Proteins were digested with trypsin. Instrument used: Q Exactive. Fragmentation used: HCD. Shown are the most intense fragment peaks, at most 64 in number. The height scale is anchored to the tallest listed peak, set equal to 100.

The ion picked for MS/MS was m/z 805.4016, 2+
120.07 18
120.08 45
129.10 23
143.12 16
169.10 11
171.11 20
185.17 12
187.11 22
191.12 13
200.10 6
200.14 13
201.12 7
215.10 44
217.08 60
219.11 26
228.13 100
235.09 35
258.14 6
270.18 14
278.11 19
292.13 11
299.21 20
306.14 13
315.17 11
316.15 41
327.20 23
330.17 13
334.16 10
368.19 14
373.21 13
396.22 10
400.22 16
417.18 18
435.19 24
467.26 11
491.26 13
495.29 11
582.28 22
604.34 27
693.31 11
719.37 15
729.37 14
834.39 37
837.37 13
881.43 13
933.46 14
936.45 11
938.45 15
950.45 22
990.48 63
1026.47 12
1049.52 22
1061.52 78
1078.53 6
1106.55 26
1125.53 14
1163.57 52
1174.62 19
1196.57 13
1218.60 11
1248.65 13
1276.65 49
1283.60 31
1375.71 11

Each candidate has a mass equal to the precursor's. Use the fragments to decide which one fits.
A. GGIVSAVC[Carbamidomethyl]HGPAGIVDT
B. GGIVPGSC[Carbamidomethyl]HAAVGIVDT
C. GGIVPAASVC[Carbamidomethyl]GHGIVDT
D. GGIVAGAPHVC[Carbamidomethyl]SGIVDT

Select A (GGIVSAVC[Carbamidomethyl]HGPAGIVDT).

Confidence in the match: 0.99
Identified fragments: y(1) at 120.07, int. GI-CO at 143.12, int. PA at 169.10, int. GI at 171.11, int. VS at 187.11, a(3) at 200.14, int. VD at 215.10, y(2)-H2O at 217.08, b(3) at 228.13, y(2) at 235.09, int. VSA at 258.14, int. GIV at 270.18, a(4) at 299.21, y(3)-H2O at 316.15, b(4) at 327.20, y(3) at 334.16, b(5)-H2O at 396.22, b(6)-H2O at 467.26, b(13)^2 at 582.28, y(8) at 729.37, b(9) at 881.43, b(10) at 938.45, y(10) at 1026.47, y(11) at 1125.53, b(13) at 1163.57, y(12) at 1196.57, a(14) at 1248.65, b(14) at 1276.65, y(13) at 1283.60, b(15) at 1375.71